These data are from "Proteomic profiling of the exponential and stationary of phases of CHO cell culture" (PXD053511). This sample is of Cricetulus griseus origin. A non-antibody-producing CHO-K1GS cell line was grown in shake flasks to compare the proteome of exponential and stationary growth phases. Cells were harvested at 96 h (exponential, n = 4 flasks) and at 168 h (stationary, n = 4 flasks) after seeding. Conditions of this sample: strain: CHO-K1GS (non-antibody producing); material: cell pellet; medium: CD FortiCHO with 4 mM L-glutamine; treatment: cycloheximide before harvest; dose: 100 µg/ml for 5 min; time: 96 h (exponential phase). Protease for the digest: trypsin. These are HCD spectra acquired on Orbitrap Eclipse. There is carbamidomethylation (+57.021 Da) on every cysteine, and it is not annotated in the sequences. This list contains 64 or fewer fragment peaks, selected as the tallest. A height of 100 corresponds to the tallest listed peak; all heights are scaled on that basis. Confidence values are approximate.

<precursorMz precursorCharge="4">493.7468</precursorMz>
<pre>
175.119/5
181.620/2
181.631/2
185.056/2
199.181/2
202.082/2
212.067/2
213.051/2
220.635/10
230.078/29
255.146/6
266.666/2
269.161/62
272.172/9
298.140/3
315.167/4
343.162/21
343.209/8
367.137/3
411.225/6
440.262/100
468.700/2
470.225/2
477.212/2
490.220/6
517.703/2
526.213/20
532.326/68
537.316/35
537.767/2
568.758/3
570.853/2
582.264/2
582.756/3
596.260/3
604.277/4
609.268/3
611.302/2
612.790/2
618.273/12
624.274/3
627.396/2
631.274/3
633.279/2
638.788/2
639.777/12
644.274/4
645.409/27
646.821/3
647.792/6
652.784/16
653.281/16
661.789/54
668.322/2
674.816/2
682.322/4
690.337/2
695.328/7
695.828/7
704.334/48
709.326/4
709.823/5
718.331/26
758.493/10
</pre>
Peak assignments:
175.119,y1 +R
272.172,y2 +P
343.209,y3 +A
440.262,y4 +P
220.635,y4 2+
537.316,y5 +P
269.161,y5 2+
537.767,y10 2+
611.302,y11 2+ +F
690.337,y13 2+ +GT
230.078,b2 +DN
367.137,b3 +H
526.213,b9 2+
582.756,b10 2+ +L
633.279,b11 2+ +T
661.789,b12 2+ +G
718.331,b13 2+ +I
255.146,y2-NH3
212.067,b2-H2O
213.051,b2-NH3
517.703,b9-NH3 2+
624.274,b11-H2O 2+
652.784,b12-H2O 2+
653.281,b12-NH3 2+
709.326,b13-H2O 2+
709.823,b13-NH3 2+
202.082,a2
Best hit: DNHLLGTFDLTGIPPAPR and a calcium ion in place of two protons (+37.947 Da), position not fixed by the fragments
Reliability: very likely, 90%